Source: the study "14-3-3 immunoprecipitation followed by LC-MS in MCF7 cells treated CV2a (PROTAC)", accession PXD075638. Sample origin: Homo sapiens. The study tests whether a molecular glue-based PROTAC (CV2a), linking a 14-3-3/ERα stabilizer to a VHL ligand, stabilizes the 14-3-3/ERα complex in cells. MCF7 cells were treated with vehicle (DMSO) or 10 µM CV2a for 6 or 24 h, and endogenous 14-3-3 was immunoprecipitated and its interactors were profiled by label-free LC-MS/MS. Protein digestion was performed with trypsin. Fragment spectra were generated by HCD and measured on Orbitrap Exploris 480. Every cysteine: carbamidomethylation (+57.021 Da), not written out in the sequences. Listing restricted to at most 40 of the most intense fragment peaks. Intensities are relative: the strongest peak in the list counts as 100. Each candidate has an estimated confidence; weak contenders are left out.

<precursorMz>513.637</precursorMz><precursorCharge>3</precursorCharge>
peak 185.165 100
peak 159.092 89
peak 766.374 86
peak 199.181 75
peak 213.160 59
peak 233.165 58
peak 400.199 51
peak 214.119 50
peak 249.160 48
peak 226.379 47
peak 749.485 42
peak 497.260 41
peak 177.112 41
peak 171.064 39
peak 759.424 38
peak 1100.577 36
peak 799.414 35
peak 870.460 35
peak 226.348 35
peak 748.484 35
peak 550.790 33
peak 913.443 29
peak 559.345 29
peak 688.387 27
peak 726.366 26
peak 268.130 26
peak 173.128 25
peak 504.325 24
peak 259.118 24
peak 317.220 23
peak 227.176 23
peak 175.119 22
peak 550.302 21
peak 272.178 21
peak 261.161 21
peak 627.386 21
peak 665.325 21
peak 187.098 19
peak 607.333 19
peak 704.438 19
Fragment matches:
- 504.325: y4+
- 704.438: y6+
- 1100.577: y10+
- 550.790: y10++
- 607.333: y11++
- 213.160: b2+
- 688.387: b13-NH3++
- 185.165: a2+
Assignment: LVLIGSN[Deamidated]HSLPFLK (prob. 0.75)